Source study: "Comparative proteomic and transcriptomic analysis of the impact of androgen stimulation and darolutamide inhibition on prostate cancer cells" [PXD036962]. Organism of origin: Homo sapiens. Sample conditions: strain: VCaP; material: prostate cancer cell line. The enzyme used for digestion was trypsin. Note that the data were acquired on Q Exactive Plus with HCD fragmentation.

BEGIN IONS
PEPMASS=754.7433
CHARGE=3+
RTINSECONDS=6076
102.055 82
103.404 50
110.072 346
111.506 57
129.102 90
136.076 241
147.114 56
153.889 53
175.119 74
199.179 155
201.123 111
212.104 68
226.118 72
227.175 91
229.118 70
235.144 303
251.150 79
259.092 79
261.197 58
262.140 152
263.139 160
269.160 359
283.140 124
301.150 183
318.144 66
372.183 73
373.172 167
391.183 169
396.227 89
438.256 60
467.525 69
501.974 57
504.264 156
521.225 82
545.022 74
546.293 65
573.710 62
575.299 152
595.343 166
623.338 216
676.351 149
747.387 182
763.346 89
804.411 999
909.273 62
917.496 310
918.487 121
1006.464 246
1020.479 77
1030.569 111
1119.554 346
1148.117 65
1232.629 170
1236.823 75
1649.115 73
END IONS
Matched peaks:
y8: 804.411
b9: 1119.554
y9: 917.496
a2: 235.144
b8: 1006.464
imm Y: 136.076
int GATA: 301.150
y7: 747.387
b10: 1232.629
y3: 391.183
y3-18: 373.172
b2: 263.139
y4: 504.264
int LI-28: 199.179
y2: 262.140
y5: 575.299
y6: 676.351
y10: 1030.569
int DL-28: 201.123
int LI: 227.175
y1-18: 129.102
b6: 763.346
b4: 521.225
imm E: 102.055
int EE: 259.092
int DL: 229.118
y1: 147.114
Proposed peptides:
1) VYEEIEKDLILLGATAIEDK: 0.99
Molecular formula: C102H168N22O35
Theoretical neutral mass: 2261.2042 Da
Cleavages seen: 15 of 19
From protein: Phospholipid-transporting ATPase IC (ATP8B1, O43520)
Species: Homo sapiens
Observed mass: 2261.208 Da
Order not shown by the fragments: V1-Y2, I5-E6, K7-D8